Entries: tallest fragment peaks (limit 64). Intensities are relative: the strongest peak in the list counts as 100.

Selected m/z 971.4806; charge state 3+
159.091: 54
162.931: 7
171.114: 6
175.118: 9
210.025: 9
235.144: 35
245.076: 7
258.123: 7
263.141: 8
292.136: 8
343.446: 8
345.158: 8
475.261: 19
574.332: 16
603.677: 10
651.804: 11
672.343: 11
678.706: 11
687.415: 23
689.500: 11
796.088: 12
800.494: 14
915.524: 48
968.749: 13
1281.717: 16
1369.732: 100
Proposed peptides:
#1 YVWASSEGGTFSGITPDEIDIIVGKDR (fairly high)
Modified residues: none
Molecular formula: C130H198N32O44
Mass error: -1.4 ppm
Intensity explained: 74%
Bonds covered: 8 of 26
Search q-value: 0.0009
Precursor neutral mass: 2911.420 Da
Stretches of unproven order: Y1-V2, W3-T15, P16-I19, G24-D26
Fragment matches:
W immonium 159.091
internal GI 171.114
y1 175.118
a2 235.144
internal DE 245.076
internal WA 258.123
b2 263.141
internal WAS 345.158
y4 475.261
y5 574.332
y6 687.415
y7 800.494
y8 915.524
y12 1369.732

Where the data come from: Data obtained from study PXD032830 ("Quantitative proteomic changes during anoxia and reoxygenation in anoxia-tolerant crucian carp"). Conditions of this sample: organism: Carassius carassius. Digestion enzyme: trypsin. Acquired on Q Exactive.